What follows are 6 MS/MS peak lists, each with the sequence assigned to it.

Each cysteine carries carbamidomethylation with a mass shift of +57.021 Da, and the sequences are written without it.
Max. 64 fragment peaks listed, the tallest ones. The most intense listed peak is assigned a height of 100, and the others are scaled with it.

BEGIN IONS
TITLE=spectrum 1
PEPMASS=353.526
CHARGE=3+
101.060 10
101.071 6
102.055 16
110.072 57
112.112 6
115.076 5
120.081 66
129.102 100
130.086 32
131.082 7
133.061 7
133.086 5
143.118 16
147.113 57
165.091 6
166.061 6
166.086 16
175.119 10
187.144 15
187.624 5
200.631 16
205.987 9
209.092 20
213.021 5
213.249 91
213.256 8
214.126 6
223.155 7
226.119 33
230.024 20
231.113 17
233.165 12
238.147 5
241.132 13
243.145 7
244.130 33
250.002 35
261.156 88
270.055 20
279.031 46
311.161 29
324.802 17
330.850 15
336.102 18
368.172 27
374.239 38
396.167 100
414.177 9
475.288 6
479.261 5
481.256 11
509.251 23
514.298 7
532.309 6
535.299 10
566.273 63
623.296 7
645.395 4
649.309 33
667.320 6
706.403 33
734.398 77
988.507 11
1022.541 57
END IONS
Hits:
1. EFHLGTLNK (0.99)
Elemental formula: C48H75N13O14
Cleavages seen: 6 of 8
From protein: DDB1- and CUL4-associated factor 12 (DCAF12, Q5T6F0)
Position in protein: 83-91
Ion assignments:
- a1, 102.055
- H immonium, 110.072
- F immonium, 120.081
- y1-H2O, 129.102
- y1-NH3, 130.086
- y2++, 131.082
- y1, 147.113
- y3++, 187.624
- y4++, 238.147
- y2-H2O, 243.145
- y2-NH3, 244.130
- y2, 261.156
- y3, 374.239
- b3-H2O, 396.167
- b3, 414.177
- y4, 475.288
- b4-H2O, 509.251
- y5-H2O, 514.298
- y5, 532.309
- b5-H2O, 566.273
- y6, 645.395
- b6-H2O, 667.320

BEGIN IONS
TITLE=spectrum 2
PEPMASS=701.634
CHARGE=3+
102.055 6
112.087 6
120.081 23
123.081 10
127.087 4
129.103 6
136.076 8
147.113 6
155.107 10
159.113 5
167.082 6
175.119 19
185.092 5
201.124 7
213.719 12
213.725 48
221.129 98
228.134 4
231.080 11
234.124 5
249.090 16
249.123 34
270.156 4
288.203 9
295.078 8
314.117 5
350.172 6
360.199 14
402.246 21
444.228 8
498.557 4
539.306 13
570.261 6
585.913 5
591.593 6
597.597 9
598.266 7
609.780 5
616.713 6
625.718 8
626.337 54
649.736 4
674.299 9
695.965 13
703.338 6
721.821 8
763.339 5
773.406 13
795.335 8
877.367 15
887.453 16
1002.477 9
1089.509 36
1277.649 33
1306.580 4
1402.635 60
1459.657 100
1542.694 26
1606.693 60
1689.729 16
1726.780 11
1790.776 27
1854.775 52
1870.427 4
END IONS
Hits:
1. TFTM(ox)M(ox)GPSESDNFSHNLR (0.99)
Elemental formula: C87H131N25O32S2
Cleavages seen: 15 of 17
From protein: Kinesin-like protein KIF15 (KIF15, Q9NS87)
Position in protein: 116-133
Ion assignments:
- E immonium, 102.055
- R-NH3 immonium, 112.087
- F immonium, 120.081
- int PS-H2O, 167.082
- y1, 175.119
- int PS, 185.092
- a2, 221.129
- int NL, 228.134
- int TM(ox)-H2O, 231.080
- int TM(ox), 249.090
- b2, 249.123
- y4++, 270.156
- y2, 288.203
- int M(ox)M(ox), 295.078
- b3, 350.172
- y3, 402.246
- y7++, 444.228
- y4, 539.306
- y10++, 609.780
- y5, 626.337
- precursor-NH3+++, 695.965
- y13-NH3++, 721.821
- y6, 773.406
- y14-NH3++, 795.335
- y15++, 877.367
- y7, 887.453
- y8, 1002.477
- y9, 1089.509
- y12, 1402.635
- y13, 1459.657
- y14-CH4SO, 1542.694
- y14, 1606.693
- y15-CH4SO, 1689.729
- y16-CH4SO, 1790.776
- y16, 1854.775

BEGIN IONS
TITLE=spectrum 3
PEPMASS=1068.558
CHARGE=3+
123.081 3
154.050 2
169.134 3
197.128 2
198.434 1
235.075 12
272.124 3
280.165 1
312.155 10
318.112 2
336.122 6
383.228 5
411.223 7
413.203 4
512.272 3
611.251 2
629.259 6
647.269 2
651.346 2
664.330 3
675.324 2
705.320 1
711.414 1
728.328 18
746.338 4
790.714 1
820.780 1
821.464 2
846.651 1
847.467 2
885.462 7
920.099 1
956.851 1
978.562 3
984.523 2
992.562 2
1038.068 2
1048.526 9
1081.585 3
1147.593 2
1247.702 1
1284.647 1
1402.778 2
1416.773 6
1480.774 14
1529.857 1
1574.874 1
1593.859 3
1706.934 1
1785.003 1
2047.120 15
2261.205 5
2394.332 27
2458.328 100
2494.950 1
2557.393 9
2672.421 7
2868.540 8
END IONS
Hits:
1. SM(ox)TPVDVPVTNPAATILPVHVYPLPQQM(ox)R (0.99)
Elemental formula: C143H231N37O42S2
Cleavages seen: 14 of 28
From protein: Caprin-2 (CAPRIN2, Q6IMN6)
Position in protein: 969-997
Ion assignments:
- int PV-CO, 169.134
- int PV, 197.128
- b2, 235.075
- b3-CH4SO, 272.124
- int PVD, 312.155
- b3-H2O, 318.112
- b3, 336.122
- int PVDV, 411.223
- int TPVD, 413.203
- b6-H2O, 629.259
- b6, 647.269
- y5, 675.324
- b7-H2O, 728.328
- b7, 746.338
- y7-CH4SO, 821.464
- y7, 885.462
- y26+++, 956.851
- y8-CH4SO, 984.523
- y8, 1048.526
- y9, 1147.593
- y10, 1284.647
- y12-CH4SO, 1416.773
- y12, 1480.774
- y13-CH4SO, 1529.857
- y13, 1593.859
- y14, 1706.934
- y18, 2047.120
- y22-CH4SO, 2394.332
- y22, 2458.328
- y23, 2557.393
- y24, 2672.421
- y26, 2868.540

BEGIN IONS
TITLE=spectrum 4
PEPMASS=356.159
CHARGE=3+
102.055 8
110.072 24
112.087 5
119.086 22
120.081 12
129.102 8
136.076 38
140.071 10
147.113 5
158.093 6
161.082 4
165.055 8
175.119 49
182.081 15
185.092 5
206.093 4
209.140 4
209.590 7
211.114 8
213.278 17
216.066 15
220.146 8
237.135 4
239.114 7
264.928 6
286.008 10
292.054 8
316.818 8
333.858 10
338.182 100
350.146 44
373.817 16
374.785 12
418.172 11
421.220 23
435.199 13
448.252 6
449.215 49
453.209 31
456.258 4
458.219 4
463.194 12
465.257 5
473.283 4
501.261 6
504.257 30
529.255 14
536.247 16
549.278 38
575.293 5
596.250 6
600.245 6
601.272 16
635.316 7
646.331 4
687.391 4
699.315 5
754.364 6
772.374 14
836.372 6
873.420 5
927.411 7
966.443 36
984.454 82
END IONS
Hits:
1. ETHVM(ox)DYR (0.99)
Elemental formula: C44H67N13O16S
Cleavages seen: 6 of 7
From protein: Proteasome activator complex subunit 2 (PSME2, Q9UL46)
Position in protein: 181-188
Ion assignments:
- a1, 102.055
- H immonium, 110.072
- R-NH3 immonium, 112.087
- Y immonium, 136.076
- y1-NH3, 158.093
- y2-NH3++, 161.082
- y1, 175.119
- y2, 338.182
- b3-H2O, 350.146
- y3-H2O, 435.199
- b4-H2O, 449.215
- y3, 453.209
- y4-CH4SO, 536.247
- b5-H2O, 596.250
- y4, 600.245
- y5-CH4SO, 635.316
- y5, 699.315
- y6-CH4SO, 772.374
- y6, 836.372
- y7-CH4SO, 873.420

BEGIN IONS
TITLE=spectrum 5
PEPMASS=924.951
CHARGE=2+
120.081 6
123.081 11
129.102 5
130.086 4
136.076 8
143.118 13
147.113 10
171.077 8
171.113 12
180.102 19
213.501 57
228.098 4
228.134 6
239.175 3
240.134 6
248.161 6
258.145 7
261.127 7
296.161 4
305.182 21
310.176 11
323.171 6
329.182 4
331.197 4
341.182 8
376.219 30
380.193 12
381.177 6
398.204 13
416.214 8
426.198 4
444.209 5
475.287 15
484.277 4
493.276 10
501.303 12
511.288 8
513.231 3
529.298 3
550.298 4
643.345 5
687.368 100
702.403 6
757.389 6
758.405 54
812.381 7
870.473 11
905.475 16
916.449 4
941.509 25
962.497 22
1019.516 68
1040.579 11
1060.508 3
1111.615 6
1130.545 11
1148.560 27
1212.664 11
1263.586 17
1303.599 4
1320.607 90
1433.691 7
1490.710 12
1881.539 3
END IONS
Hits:
1. LM(ox)NDM(ox)TAVALNYGIYK (0.90)
Elemental formula: C81H129N19O26S2
Cleavages seen: 10 of 15
From protein: Heat shock protein 105 kDa (HSPH1, Q92598)
Position in protein: 170-185
Ion assignments:
- y1-H2O, 129.102
- y1-NH3, 130.086
- Y immonium, 136.076
- y1, 147.113
- b2, 261.127
- y2, 310.176
- b4-CH4SO, 426.198
- y5, 643.345
- y6, 757.389
- y7, 870.473
- y8, 941.509
- y9, 1040.579
- y10, 1111.615
- y11, 1212.664

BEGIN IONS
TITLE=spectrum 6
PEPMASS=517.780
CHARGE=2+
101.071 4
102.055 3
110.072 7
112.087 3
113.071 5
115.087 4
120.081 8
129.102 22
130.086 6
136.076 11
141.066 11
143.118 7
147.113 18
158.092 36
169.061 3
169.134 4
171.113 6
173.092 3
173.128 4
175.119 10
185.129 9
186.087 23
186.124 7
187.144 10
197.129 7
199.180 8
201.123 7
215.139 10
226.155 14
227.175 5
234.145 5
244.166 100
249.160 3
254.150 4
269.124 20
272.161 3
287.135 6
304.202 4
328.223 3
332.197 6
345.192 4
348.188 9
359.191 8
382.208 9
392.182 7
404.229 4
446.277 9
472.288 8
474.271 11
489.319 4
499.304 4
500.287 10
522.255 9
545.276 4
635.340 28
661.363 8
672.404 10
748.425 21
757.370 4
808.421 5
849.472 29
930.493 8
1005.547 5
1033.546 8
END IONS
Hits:
1. NATIIYDPK (0.99)
Elemental formula: C47H75N11O15
Cleavages seen: 7 of 8
From protein: Copper-transporting ATPase 1 (ATP7A, Q04656)
Position in protein: 47-55
Ion assignments:
- y1-H2O, 129.102
- y1-NH3, 130.086
- Y immonium, 136.076
- y1, 147.113
- a2, 158.092
- b2-NH3, 169.061
- int AT, 173.092
- b2, 186.087
- int TI-CO, 187.144
- int TI-H2O, 197.129
- int II-CO, 199.180
- int TI, 215.139
- y2-H2O, 226.155
- int II, 227.175
- y2, 244.166
- b3-H2O, 269.124
- b3, 287.135
- int TII, 328.223
- y3, 359.191
- b4-H2O, 382.208
- int IYD, 392.182
- y4, 522.255
- y5, 635.340
- y6, 748.425
- y7, 849.472

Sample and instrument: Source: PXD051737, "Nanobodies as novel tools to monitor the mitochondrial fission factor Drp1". The sample material stems from Homo sapiens. Digested with trypsin. Recorded on Q Exactive HF. These are deconvoluted peaks, so an ion of higher charge, the precursor included, can appear at its 1+ m/z.